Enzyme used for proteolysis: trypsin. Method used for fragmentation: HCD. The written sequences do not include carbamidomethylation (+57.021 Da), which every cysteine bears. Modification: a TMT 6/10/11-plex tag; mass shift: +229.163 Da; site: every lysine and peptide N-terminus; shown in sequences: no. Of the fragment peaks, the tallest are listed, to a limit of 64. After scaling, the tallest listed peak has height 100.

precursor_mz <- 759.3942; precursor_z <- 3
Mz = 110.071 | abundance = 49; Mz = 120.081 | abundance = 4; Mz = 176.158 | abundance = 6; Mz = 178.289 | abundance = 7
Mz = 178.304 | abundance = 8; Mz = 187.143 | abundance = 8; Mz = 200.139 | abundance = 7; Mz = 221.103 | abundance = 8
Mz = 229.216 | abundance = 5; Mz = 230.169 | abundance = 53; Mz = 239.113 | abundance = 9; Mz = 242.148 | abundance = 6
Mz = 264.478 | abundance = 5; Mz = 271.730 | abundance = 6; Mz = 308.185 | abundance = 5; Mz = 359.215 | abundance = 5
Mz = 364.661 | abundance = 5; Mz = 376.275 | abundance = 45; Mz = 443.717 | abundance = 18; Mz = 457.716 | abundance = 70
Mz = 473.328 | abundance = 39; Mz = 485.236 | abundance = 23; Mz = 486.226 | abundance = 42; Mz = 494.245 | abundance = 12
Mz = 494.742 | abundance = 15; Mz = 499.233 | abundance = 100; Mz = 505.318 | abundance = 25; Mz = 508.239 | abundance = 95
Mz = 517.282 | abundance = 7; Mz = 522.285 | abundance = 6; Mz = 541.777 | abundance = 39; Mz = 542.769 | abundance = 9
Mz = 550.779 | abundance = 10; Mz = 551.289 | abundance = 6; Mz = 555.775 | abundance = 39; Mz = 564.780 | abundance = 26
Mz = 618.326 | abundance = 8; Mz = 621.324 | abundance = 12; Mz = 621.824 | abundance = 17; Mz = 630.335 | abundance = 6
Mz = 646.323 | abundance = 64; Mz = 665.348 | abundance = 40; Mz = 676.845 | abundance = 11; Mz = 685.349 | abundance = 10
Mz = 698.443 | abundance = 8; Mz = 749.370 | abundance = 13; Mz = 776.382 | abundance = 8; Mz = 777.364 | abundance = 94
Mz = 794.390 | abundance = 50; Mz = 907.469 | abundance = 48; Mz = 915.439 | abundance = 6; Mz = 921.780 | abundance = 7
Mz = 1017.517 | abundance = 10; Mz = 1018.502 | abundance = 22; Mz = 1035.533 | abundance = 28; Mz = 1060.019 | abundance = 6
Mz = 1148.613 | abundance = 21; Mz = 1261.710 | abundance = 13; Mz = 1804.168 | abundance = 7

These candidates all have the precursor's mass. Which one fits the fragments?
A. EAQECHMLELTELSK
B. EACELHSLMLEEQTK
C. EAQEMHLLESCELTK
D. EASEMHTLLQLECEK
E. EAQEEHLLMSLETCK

D. Matched b and y ions stand at 2 for A, 3 for B, 2 for C, 17 for D and 2 for E.

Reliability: 99%
Peaks accounted for: y1+ at 376.275 | y2+ at 505.318 | y3+ at 665.348 | y4+ at 794.390 | y5+ at 907.469 | y6+ at 1035.533 | y7+ at 1148.613 | y8+ at 1261.710 | b1+ at 359.215 | b3+ at 517.282 | b4+ at 646.323 | b5+ at 777.364 | b6++ at 457.716 | b7++ at 508.239 | b8++ at 564.780 | b9++ at 621.324 | b10++ at 685.349 | y4-H2O+ at 776.382 | y6-H2O+ at 1017.517 | y6-NH3+ at 1018.502 | b7-H2O++ at 499.233 | b8-H2O++ at 555.775 | b10-NH3++ at 676.845 | a4+ at 618.326 | a5+ at 749.370 | internal HT-H2O at 221.103 | internal HT at 239.113 | internal LQ at 242.148 | immonium H at 110.071 | tag ion at 230.169 | b9++ isotope at 621.824